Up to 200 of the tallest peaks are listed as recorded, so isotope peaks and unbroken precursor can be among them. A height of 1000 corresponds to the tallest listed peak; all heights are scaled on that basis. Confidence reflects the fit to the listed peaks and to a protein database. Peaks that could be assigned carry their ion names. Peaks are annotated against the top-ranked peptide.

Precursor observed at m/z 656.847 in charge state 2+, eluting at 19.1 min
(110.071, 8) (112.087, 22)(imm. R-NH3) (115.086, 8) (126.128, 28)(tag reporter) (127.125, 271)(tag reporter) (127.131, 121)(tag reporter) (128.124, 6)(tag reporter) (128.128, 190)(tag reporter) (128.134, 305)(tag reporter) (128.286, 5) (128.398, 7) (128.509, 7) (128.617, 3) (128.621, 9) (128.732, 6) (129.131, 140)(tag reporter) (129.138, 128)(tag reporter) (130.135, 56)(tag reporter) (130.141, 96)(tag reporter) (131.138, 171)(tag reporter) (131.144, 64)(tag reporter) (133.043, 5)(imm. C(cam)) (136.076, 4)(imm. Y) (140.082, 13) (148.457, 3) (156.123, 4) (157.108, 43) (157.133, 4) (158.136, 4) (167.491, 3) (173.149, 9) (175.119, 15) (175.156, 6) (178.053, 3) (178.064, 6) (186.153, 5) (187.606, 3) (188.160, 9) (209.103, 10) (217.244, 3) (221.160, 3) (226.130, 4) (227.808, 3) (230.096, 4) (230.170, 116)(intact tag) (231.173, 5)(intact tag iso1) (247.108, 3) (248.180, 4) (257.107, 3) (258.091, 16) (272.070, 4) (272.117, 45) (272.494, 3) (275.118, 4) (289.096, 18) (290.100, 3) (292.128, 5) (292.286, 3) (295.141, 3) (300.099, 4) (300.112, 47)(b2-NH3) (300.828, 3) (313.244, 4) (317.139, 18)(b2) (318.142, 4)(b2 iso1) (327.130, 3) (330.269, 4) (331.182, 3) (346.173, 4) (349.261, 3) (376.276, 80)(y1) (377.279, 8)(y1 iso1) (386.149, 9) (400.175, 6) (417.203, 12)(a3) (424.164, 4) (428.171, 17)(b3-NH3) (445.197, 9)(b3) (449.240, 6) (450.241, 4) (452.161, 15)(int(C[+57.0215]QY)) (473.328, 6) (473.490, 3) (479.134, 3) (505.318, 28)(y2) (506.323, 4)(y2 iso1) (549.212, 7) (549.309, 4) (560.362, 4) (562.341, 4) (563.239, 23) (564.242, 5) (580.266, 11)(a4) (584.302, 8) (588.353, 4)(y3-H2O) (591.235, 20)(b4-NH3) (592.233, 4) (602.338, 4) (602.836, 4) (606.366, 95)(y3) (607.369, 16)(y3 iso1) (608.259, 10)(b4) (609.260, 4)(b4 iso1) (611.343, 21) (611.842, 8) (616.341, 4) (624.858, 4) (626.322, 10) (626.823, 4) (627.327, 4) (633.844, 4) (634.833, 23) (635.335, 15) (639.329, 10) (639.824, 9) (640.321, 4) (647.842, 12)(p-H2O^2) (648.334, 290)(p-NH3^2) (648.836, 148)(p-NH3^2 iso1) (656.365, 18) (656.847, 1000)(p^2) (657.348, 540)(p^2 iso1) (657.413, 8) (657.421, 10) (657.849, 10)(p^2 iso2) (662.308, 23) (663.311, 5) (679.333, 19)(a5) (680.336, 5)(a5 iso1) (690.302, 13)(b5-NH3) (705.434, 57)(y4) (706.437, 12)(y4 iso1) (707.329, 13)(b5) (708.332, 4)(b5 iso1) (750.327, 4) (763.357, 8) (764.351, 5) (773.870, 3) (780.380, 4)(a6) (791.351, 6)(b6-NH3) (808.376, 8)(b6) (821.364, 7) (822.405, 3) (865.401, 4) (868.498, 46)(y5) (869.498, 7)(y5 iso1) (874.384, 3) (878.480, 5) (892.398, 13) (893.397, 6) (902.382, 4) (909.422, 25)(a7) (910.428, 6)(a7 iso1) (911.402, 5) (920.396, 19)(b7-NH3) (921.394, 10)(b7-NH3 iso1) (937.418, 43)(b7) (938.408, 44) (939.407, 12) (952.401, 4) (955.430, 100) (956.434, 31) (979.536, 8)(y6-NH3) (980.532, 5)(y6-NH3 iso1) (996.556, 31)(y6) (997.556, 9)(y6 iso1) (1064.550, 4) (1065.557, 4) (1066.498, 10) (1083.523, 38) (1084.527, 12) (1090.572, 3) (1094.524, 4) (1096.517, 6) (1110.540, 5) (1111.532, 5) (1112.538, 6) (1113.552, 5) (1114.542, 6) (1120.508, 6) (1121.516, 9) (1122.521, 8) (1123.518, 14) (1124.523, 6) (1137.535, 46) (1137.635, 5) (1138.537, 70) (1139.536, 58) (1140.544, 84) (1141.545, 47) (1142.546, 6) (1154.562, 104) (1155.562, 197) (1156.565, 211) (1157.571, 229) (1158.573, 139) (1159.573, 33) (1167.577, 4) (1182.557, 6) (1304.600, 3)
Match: RC[+57.0215]QYVTEK[+229.1629]
How sure: secure
Modifications: carbamidomethylation on C2 and a TMT 6/10/11-plex tag on K8 | Elemental formula: C53[13C]4H94N15[15N]O17S | Share of listed intensity explained: 66% | Cleavages seen: 6 of 7 | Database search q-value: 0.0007 | Residues whose order the peaks leave open: R1-C2

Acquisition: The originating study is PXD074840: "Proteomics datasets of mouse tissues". The sample was obtained from Mus musculus. The sample: strain: C57BL/6N; sex: male and female mixed in TMT set. Digestion enzyme: trypsin. The instrument in this experiment was Orbitrap Exploris 240; ions were fragmented by HCD.